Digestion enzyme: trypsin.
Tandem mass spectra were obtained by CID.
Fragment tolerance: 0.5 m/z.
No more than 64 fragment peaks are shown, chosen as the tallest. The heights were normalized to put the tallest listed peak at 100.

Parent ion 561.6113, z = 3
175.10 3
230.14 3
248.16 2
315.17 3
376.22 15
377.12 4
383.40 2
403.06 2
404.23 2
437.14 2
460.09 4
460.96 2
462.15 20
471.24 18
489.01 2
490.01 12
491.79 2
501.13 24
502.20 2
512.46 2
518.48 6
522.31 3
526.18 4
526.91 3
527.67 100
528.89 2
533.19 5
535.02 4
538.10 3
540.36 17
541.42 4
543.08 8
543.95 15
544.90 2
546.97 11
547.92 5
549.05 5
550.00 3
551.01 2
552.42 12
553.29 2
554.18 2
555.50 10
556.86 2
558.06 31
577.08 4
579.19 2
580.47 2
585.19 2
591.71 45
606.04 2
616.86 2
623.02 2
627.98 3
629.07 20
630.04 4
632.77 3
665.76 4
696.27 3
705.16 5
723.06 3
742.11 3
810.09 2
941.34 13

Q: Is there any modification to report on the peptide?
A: Yes. To report: a TMT 6/10/11-plex tag on the N-terminus and carbamidomethylation on C1.

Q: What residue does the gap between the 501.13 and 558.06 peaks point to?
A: Measured gap 56.93 versus residue mass 57.02: a match to glycine (G).

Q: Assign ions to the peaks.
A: y1 175.10; y6++ 315.17; b6-H2O++ 462.15; b6++ 471.24; y4 501.13; y4 13C 502.20; b7++ 527.67; prec-H2O+++ 555.50; y5 558.06; b9++ 591.71; y6 629.07; y6 13C 630.04; b6 941.34

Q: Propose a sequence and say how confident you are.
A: [+229.1629]-C[+57.0215]FSVSMLAGPNDR (prob. 0.99)

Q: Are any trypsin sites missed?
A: No.

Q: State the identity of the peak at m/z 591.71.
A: m/z 591.71 is identified as b9++, representing the first 9 residues (CFSVSMLAG), charge 2+.

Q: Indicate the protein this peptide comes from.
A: Ubiquitin recognition factor in ER-associated degradation protein 1 (Ufd1, P70362), residues 25 to 37.